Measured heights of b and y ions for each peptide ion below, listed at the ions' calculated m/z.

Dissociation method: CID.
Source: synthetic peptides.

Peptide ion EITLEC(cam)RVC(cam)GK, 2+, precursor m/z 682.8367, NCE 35
204.134 5 y2
243.134 5 b2
344.182 8 b3
364.165 20 y3
390.186 2 y6++
454.707 8 y7++
463.233 8 y4
511.250 20 y8++
561.773 100 y9++
586.308 5 b5
618.315 22 y10++
619.334 15 y5
779.365 58 y6
902.440 10 b7
908.408 52 y7
1001.508 20 b8
1021.492 20 y8
1122.539 30 y9
1161.539 18 b9
1218.561 8 b10

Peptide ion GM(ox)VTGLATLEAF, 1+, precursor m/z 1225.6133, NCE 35
575.286 3 b6
646.323 11 b7
651.335 3 y6
747.371 12 b8
764.419 2 y7
821.440 4 y8
860.455 40 b9
922.488 6 y9
989.497 54 b10
1021.556 3 y10
1060.534 100 b11

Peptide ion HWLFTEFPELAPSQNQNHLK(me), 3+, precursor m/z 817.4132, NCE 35
274.213 2 y2
324.146 10 b2
411.271 5 y3
437.230 4 b3
448.241 1 y7++
481.232 1 b7++
491.757 2 y8++
525.314 2 y4
529.758 6 b8++
540.283 52 y9++
575.802 12 y10++
584.298 4 b4
594.280 10 b9++
632.344 3 y11++
650.822 11 b10++
653.373 11 y5
685.346 2 b5
686.340 19 b11++
696.865 2 y12++
734.867 5 b12++
745.392 14 y13++
767.416 8 y6
778.383 13 b13++
842.412 2 b14++
883.447 4 y15++
895.474 6 y7
899.433 1 b15++
933.971 9 y16++
961.457 31 b7
963.463 3 b16++
982.506 6 y8
1007.505 31 y17++
1020.484 3 b17++
1058.509 3 b8
1064.047 59 y18++
1079.559 100 y9
1089.014 4 b18++
1145.556 5 b19++
1150.596 13 y10
1157.087 16 y19++
1187.552 19 b9
1263.680 2 y11
1300.636 6 b10
1371.673 26 b11
1489.776 2 y13

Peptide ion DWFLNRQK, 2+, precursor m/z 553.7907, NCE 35
275.171 3 y2
302.114 19 b2
329.703 2 y5++
403.238 22 y6++
416.709 1 b6++
431.272 6 y3
449.182 12 b3
480.738 3 b7++
496.277 100 y7++
545.315 23 y4
562.266 2 b4
658.399 36 y5
676.309 3 b5
805.468 28 y6
832.410 5 b6
960.469 7 b7

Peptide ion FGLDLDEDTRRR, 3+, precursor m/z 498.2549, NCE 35
175.119 3 y1
205.097 12 b2
294.688 18 y4++
318.181 3 b3
352.202 5 y5++
416.723 28 y6++
433.208 11 b4
474.236 17 y7++
487.321 4 y3
530.778 27 y8++
546.292 2 b5
588.369 93 y4
644.834 53 y10++
659.823 6 b11++
661.319 5 b6
673.345 100 y11++
703.396 1 y5
905.389 4 b8

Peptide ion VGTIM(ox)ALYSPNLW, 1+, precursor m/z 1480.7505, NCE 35
529.277 5 y4
589.301 1 b6
616.309 6 y5
702.385 10 b7
779.372 6 y6
865.449 22 b8
892.456 5 y7
952.481 20 b9
963.493 5 y8
1049.534 2 b10
1110.529 8 y9
1163.577 9 b11
1223.613 3 y10
1276.661 100 b12
1381.682 2 y12